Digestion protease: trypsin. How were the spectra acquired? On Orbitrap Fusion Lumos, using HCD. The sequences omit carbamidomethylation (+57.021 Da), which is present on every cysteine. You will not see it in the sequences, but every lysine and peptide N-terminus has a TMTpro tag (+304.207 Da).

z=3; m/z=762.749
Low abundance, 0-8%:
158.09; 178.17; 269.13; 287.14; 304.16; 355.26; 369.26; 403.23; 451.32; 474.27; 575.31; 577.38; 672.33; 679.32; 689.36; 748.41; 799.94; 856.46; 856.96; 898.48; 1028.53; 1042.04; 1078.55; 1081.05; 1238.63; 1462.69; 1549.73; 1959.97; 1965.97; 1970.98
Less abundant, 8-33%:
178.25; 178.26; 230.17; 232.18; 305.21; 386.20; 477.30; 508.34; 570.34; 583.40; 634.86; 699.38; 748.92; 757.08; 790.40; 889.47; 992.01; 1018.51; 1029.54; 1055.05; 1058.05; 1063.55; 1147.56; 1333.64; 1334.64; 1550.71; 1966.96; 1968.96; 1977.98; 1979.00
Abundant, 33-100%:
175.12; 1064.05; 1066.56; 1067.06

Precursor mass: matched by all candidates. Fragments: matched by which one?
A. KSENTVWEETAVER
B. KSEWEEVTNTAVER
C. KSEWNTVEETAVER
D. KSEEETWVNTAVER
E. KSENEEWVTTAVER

Answer: B

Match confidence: very high, 99%
Fragment assignments: 158.09 [y1-17] | 175.12 [y1] | 287.14 [y2-17] | 304.16 [y2] | 305.21 [tag ion] | 369.26 [b1^2] | 386.20 [y3-17] | 403.23 [y3] | 474.27 [y4] | 477.30 [b3^2] | 570.34 [b4^2] | 575.31 [y5] | 634.86 [b5^2] | 672.33 [y6-17] | 689.36 [y6] | 699.38 [b6^2] | 748.92 [b7^2] | 790.40 [y7] | 856.46 [b9^2] | 856.96 [b9^2 13C] | 889.47 [y8] | 898.48 [b10-17^2] | 1018.51 [y9] | 1147.56 [y10] | 1333.64 [y11] | 1334.64 [y11 13C] | 1462.69 [y12] | 1549.73 [y13]